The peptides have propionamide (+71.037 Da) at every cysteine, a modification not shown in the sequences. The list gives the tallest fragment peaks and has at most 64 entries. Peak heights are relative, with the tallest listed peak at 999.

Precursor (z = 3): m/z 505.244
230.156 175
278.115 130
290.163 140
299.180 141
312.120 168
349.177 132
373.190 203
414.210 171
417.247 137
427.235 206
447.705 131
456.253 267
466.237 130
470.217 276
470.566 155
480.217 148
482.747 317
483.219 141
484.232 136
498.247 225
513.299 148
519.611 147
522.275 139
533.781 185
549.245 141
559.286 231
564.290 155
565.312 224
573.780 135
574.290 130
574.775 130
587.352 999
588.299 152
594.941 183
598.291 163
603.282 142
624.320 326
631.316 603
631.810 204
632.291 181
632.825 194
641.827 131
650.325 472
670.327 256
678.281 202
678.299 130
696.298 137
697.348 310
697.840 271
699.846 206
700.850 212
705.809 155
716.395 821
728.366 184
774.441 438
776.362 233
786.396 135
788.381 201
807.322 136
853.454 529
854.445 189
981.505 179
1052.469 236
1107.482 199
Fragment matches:
m/z 417.247: y3
m/z 587.352: y5
m/z 716.395: y6
m/z 853.454: y7
m/z 427.235: y7 2+
m/z 981.505: y8
m/z 641.827: y11 2+
m/z 670.327: y12 2+
m/z 549.245: b10 2+
m/z 513.299: y4-NH3
m/z 482.747: y8-NH3 2+
m/z 632.825: y11-H2O 2+
Candidate sequences: {"CGAETQHEGLELR": "almost certain"}
PTMs: only the fixed ones
Molecular formula: C61H100N20O23S
Share of listed intensity explained: 28%
Backbone bonds with an ion: 7 of 12
Source protein: Guanine nucleotide-exchange factor SEC12 (PREB, Q9HCU5)
Protein positions: 128-140
Organism: Homo sapiens
Residues the ladder does not order: A3-T5, G9-L10, E11-R13

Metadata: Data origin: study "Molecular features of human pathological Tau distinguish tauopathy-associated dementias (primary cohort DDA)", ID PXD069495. Source species: Homo sapiens. Protease for the digest: trypsin. The data come from timsTOF Pro.